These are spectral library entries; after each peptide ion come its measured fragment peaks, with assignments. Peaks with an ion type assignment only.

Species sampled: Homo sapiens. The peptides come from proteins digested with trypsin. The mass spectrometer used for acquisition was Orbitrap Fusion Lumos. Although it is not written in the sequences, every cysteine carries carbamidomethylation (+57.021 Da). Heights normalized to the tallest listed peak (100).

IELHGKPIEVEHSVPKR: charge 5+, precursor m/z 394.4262
102.055 <6.5> [imm. E]
110.072 <52.5> [imm. H]
175.119 <45.7> [y1]
200.638 <15.8> [y3^2]
215.140 <39.7> [a2]
225.123 <10.2> [b2-H2O]
243.135 <14.3> [b2]
323.185 <9.5> [int. HGK]
362.219 <17.7> [y6^2]
380.192 <5.5> [int. ELH]
383.241 <12.0> [y3-NH3]
400.269 <100.0> [y3]
417.736 <9.6> [y7-H2O^2]
499.336 <15.2> [y4]
531.790 <11.3> [y9-H2O^2]
538.304 <11.8> [y14^3]
540.798 <8.1> [y9^2]
541.296 <8.2> [y9^2+i]
586.369 <29.6> [y5]
636.859 <5.3> [y11-H2O^2]
645.858 <10.5> [y11^2]
723.431 <12.1> [y6]
Confidence: 99%

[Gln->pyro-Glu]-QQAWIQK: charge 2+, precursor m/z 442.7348
101.072 <3.0> [imm. Q]
129.103 <21.1> [y1-H2O]
130.087 <19.1> [y1-NH3]
147.113 <39.0> [y1]
159.092 <82.9> [imm. W]
212.104 <29.7> [a2]
223.073 <7.5> [b2-NH3]
230.130 <13.0> [int. AW-CO]
240.099 <100.0> [b2]
242.151 <24.9> [int. IQ]
257.162 <32.6> [y2-H2O]
258.124 <22.9> [int. AW]
258.146 <56.3> [y2-NH3]
272.177 <10.8> [int. WI-CO]
275.173 <46.7> [y2]
279.162 <3.7> [y4-NH3^2]
283.142 <6.1> [a3]
300.173 <5.5> [int. WI]
311.137 <35.1> [b3]
388.257 <65.9> [y3]
428.230 <5.2> [int. WIQ]
469.222 <27.1> [a4]
480.190 <10.9> [b4-NH3]
497.216 <17.5> [b4]
557.313 <8.5> [y4-NH3]
574.337 <40.9> [y4]
645.375 <27.1> [y5]
Confidence: 99%

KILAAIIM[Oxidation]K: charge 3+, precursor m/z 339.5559
129.103 <100.0> [y1-H2O]
147.114 <35.9> [y1]
230.151 <47.7> [y2-CH4SO]
242.187 <15.7> [b2]
256.167 <13.6> [int. LAA]
276.140 <14.3> [y2-H2O]
294.150 <81.4> [y2]
337.264 <16.0> [b3-H2O]
343.235 <55.3> [y3-CH4SO]
355.272 <18.7> [b3]
398.313 <21.1> [a4]
407.235 <72.1> [y3]
408.298 <14.9> [b4-H2O]
426.309 <37.1> [b4]
456.320 <32.0> [y4-CH4SO]
469.352 <26.9> [a5]
497.348 <39.7> [b5]
520.322 <17.1> [y4]
Confidence: 99%

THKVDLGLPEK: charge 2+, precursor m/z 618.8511
110.072 <5.8> [imm. H]
129.103 <18.1> [y1-H2O]
130.087 <5.2> [y1-NH3]
147.114 <16.9> [y1]
211.121 <10.2> [a2]
227.104 <10.3> [int. PE]
239.115 <100.0> [b2]
266.162 <7.8> [int. HK]
276.158 <7.1> [y2]
355.198 <8.4> [y3-H2O]
367.211 <18.0> [b3]
373.211 <81.3> [y3]
399.225 <5.6> [int. DLGL]
466.281 <8.6> [b4]
543.315 <4.7> [y5]
568.331 <18.6> [y10^2]
581.309 <8.6> [b5]
609.854 <7.0> [parent-H2O^2]
656.403 <26.7> [y6]
771.430 <18.3> [y7]
864.500 <34.2> [b8]
870.498 <40.6> [y8]
998.594 <78.8> [y9]
Confidence: 99%